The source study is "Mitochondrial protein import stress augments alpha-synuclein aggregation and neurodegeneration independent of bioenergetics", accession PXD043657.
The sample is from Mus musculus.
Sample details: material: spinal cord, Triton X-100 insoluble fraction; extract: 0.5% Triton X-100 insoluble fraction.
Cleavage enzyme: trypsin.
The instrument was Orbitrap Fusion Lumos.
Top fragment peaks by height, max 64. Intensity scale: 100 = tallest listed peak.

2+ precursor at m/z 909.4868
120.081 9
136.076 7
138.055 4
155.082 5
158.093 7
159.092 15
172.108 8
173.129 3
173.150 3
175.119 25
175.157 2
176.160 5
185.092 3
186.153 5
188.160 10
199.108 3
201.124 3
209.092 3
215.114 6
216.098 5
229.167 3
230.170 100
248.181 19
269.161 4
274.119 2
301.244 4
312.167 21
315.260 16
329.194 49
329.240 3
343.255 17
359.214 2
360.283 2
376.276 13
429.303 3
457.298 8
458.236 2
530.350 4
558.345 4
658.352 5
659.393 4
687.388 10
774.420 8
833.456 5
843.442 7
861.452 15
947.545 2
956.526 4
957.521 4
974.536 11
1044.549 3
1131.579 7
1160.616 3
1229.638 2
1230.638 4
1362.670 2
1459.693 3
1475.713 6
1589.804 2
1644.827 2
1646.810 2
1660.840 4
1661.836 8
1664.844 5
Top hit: (tmt)-INTESSLWSLEPGR
Estimated confidence: 99%
Elemental formula: C77[13C]4H129N20[15N]O26; Calculated monoisotopic mass: 1816.9522 Da; Error: +3.8 ppm; Cleavages seen: 11 of 13; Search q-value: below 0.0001; From protein: NudC domain-containing protein 3 (Nudcd3, Q8R1N4); Residues: 248-261; Organism: Mus musculus; Neutral mass: 1816.959 Da
Assignments: whole tag (230.170), y3 (329.194), y1 (175.119), y3-17 (312.167), b1 (343.255), a1 (315.260), W immonium (159.092), b6 (861.452), b7 (974.536), b4 (687.388), b2 (457.298), b5 (774.420), y10 (1131.579), y1-17 (158.093), b6-18 (843.442), y2-17 (215.114), y13 (1475.713), PG internal (155.082), y6 (658.352), NT internal (216.098), a6 (833.456), a3 (530.350), y8 (957.521), b3 (558.345), a4 (659.393), b7-18 (956.526), b8 (1160.616), SL-28 internal (173.129), SL internal (201.124), y9 (1044.549), a2 (429.303), WS internal (274.119), y4 (458.236), b9-18 (1229.638)